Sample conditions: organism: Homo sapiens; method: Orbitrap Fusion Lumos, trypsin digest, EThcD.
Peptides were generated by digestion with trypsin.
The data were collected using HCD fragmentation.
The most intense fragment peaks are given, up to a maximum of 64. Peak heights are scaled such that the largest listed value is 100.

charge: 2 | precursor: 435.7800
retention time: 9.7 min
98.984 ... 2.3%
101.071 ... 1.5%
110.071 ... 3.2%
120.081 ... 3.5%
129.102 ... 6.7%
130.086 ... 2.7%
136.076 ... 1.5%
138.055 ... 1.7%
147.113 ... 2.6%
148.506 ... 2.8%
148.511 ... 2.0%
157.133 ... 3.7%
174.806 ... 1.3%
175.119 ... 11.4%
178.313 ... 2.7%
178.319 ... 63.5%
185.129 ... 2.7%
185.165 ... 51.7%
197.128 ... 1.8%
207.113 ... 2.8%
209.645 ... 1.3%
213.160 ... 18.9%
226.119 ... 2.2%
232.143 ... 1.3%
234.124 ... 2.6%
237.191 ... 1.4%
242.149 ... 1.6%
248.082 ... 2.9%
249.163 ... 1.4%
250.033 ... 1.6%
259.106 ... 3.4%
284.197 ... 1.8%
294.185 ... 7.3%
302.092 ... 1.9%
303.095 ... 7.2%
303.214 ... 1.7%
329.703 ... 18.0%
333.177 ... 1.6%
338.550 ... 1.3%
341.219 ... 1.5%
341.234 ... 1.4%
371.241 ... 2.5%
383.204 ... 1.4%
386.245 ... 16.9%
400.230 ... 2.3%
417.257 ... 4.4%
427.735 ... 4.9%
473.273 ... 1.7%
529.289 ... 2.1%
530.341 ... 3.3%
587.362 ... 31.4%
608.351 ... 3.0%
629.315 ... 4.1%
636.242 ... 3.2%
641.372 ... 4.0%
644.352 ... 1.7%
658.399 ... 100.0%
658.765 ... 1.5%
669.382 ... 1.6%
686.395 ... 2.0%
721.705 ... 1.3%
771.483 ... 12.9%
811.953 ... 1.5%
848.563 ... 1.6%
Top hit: VLAGLNKR
ID confidence: 99%
Mass error: +0.9 ppm
Intensity explained: 64%
Cleavages seen: 7 of 7
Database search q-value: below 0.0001
Precursor neutral mass: 869.545 Da
Interpreted peaks:
98.984 ... 2.3% (none)
101.071 ... 1.5% (none)
110.071 ... 3.2% (none)
120.081 ... 3.5% (none)
129.102 ... 6.7% (none)
130.086 ... 2.7% (none)
136.076 ... 1.5% (none)
138.055 ... 1.7% (none)
147.113 ... 2.6% (none)
148.506 ... 2.8% (none)
148.511 ... 2.0% (none)
157.133 ... 3.7% (int. LA-CO)
174.806 ... 1.3% (none)
175.119 ... 11.4% (y1)
178.313 ... 2.7% (none)
178.319 ... 63.5% (none)
185.129 ... 2.7% (int. LA)
185.165 ... 51.7% (a2)
197.128 ... 1.8% (none)
207.113 ... 2.8% (none)
209.645 ... 1.3% (none)
213.160 ... 18.9% (b2)
226.119 ... 2.2% (none)
232.143 ... 1.3% (none)
234.124 ... 2.6% (none)
237.191 ... 1.4% (none)
242.149 ... 1.6% (int. LAG)
248.082 ... 2.9% (none)
249.163 ... 1.4% (none)
250.033 ... 1.6% (none)
259.106 ... 3.4% (none)
284.197 ... 1.8% (b3)
294.185 ... 7.3% (y5++)
302.092 ... 1.9% (none)
303.095 ... 7.2% (none)
303.214 ... 1.7% (y2)
329.703 ... 18.0% (y6++)
333.177 ... 1.6% (none)
338.550 ... 1.3% (none)
341.219 ... 1.5% (b4)
341.234 ... 1.4% (none)
371.241 ... 2.5% (none)
383.204 ... 1.4% (none)
386.245 ... 16.9% (y7++)
400.230 ... 2.3% (y3-NH3)
417.257 ... 4.4% (y3)
427.735 ... 4.9% (none)
473.273 ... 1.7% (none)
529.289 ... 2.1% (none)
530.341 ... 3.3% (y4)
587.362 ... 31.4% (y5)
608.351 ... 3.0% (none)
629.315 ... 4.1% (none)
636.242 ... 3.2% (none)
641.372 ... 4.0% (y6-NH3)
644.352 ... 1.7% (none)
658.399 ... 100.0% (y6)
658.765 ... 1.5% (none)
669.382 ... 1.6% (none)
686.395 ... 2.0% (none)
721.705 ... 1.3% (none)
771.483 ... 12.9% (y7)
811.953 ... 1.5% (none)
848.563 ... 1.6% (none)